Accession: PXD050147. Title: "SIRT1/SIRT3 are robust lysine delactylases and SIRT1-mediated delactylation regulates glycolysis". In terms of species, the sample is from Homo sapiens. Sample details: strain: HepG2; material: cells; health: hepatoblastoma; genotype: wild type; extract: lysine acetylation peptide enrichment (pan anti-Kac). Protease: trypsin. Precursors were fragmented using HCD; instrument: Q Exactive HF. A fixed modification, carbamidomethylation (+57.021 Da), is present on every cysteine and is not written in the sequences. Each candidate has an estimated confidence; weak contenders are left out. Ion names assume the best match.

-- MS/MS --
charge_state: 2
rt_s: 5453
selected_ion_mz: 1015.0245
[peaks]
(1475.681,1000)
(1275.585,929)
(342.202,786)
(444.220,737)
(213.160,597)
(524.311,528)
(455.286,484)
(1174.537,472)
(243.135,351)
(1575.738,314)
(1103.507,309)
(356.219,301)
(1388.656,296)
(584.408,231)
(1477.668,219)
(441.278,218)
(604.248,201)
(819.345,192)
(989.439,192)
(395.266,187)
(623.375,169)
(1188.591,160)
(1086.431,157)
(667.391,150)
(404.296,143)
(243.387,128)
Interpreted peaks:
444.220 y(4)
604.248 y(5)
819.345 y(7)
989.439 y(8)
1103.507 y(9)
1174.537 y(10)
1275.585 y(11)
1388.656 y(12)
1475.681 y(13)
213.160 b(2)
342.202 b(3)
455.286 b(4)
623.375 b(6)-H2O
243.135 LE internal
356.219 LEL internal
Best hit: VLELVSITANK[Acetyl]NTCPGDR [0.99]
PTMs: acetylation on K11
Molecular formula: C85H145N25O30S
Theoretical neutral mass: 2028.0310 Da
Precursor mass error: +1.7 ppm
Explained intensity: 74%
Cleavages seen: 12 of 17
From protein: Serine hydroxymethyltransferase, mitochondrial (SHMT2, P34897)
Protein positions: 399-416
Protein's organism: Homo sapiens
Observed mass: 2028.034 Da
Residues the ladder does not order: V1-L2, N12-T13, P15-R18